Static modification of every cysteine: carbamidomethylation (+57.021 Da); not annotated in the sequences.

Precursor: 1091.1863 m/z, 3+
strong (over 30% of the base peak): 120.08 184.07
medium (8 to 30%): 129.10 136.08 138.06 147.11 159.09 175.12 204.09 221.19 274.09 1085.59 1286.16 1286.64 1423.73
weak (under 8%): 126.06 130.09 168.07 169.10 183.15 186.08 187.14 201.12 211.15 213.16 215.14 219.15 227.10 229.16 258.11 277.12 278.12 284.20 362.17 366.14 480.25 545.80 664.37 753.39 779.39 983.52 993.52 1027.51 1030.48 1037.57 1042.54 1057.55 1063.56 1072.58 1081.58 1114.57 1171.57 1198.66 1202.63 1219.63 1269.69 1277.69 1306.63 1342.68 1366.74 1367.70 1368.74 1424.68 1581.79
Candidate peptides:
1. VFDYNYDIFEVGVEGTGFEPTIDALFGEK (prob. 90%)
Molecular formula: C153H215N31O49
Calculated monoisotopic mass: 3270.5285 Da
Precursor mass error: +2.6 ppm
Matched intensity: 30%
Bond coverage: 11 of 28
Protein: Apolipoprotein Ba (apoba, A0A8C4DSJ0)
Protein's organism: Dicentrarchus labrax
Assigned peaks:
mz,ion
147.11,y1
480.25,y4
664.37,y6
779.39,y7
993.52,y9
545.80,y10^2
1219.63,y11
1423.73,y13
1581.79,y15
362.17,b3
1030.48,b8
129.10,y1-18
130.09,y1-17
1072.58,y10-18
219.15,a2
120.08,imm(F)
136.08,imm(Y)

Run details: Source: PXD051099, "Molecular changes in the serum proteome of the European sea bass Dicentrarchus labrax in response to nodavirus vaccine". Taxon: Dicentrarchus labrax. The protease here was trypsin. The experiment used Orbitrap Exploris 480 as its mass spectrometer.